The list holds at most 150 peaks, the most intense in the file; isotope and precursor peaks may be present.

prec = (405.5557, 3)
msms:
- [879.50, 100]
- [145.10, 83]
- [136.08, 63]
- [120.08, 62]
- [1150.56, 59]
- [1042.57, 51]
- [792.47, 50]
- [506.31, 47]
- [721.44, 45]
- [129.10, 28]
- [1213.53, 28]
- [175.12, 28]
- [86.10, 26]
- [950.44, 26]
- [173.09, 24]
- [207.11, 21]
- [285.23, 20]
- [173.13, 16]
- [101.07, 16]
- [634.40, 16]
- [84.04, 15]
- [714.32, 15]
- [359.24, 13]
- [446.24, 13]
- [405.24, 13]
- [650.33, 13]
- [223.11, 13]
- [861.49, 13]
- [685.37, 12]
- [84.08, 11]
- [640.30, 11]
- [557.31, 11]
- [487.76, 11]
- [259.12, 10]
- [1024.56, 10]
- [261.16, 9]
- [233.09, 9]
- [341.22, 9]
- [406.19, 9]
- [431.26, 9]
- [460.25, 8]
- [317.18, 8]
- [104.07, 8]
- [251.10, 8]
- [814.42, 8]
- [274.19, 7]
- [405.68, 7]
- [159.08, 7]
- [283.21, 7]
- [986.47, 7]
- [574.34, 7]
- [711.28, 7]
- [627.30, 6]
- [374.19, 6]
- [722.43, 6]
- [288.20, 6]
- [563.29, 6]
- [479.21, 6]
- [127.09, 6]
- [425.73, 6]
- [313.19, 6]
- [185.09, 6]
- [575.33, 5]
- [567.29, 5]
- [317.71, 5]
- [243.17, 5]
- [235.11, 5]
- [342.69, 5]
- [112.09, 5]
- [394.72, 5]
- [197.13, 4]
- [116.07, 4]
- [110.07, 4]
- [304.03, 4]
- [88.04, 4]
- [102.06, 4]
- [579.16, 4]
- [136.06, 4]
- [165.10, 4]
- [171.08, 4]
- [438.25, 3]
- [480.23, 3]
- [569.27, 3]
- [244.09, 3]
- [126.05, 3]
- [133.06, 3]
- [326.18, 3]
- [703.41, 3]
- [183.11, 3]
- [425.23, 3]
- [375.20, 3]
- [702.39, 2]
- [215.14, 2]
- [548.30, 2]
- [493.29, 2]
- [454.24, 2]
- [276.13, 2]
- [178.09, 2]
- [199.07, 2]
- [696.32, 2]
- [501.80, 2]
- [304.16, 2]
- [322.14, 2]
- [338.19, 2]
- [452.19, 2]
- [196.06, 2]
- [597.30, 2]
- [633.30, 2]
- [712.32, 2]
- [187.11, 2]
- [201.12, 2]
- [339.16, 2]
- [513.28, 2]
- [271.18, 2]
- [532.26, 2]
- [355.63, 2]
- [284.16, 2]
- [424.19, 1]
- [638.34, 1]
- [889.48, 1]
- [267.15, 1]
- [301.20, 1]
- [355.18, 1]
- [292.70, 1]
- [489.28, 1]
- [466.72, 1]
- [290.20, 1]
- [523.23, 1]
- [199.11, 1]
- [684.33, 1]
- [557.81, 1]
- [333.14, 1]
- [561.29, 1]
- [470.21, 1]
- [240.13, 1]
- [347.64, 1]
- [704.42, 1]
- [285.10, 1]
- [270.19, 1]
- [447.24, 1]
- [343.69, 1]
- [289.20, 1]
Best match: TAYSASKFAIR (prob. 99%)
Chemical formula: C55H87N15O16
Theoretical neutral mass: 1213.6455 Da
Share of listed intensity explained: 54%
Bond coverage: 10 of 10
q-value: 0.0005
Source protein: 3-ketodihydrosphingosine reductase (KDSR, Q06136)
Position in protein: 184-194
Neutral mass: 1213.645 Da
Residues the ladder does not order: none
Explained peaks: 879.50 (y8) | 145.10 (a2) | 136.08 (Imm-Y) | 120.08 (Imm-F) | 1042.57 (y9) | 792.47 (y7) | 506.31 (y4) | 721.44 (y6) | 175.12 (y1) | 86.10 (Imm-L/I) | 173.09 (b2) | 207.11 (int(AY-CO)) | 634.40 (y5) | 359.24 (y3) | 223.11 (int(YS-CO)) | 861.49 (y8-H2O) | 84.08 (Imm-K-NH3) | 557.31 (y10^2) | 1024.56 (y9-H2O) | 233.09 (int(YS-H2O)) | 251.10 (int(YS)) | 159.08 (int(SA)) | 288.20 (y2) | 317.71 (y5^2) | 235.11 (int(AY)) | 112.09 (Imm-R-NH3) | 548.30 (y10-H2O^2) | 322.14 (int(AYS)) | 271.18 (y2-NH3) | 355.18 (b7^2) | 489.28 (y4-NH3) | 270.19 (y2-H2O) | 289.20 (y2 isotope)

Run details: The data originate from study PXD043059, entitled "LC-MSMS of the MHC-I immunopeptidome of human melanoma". Sample from Homo sapiens. Conditions of this sample: extract: MHC class I immunoprecipitated peptides. The peptides were analyzed without enzymatic digestion. These spectra were measured on orbitrap.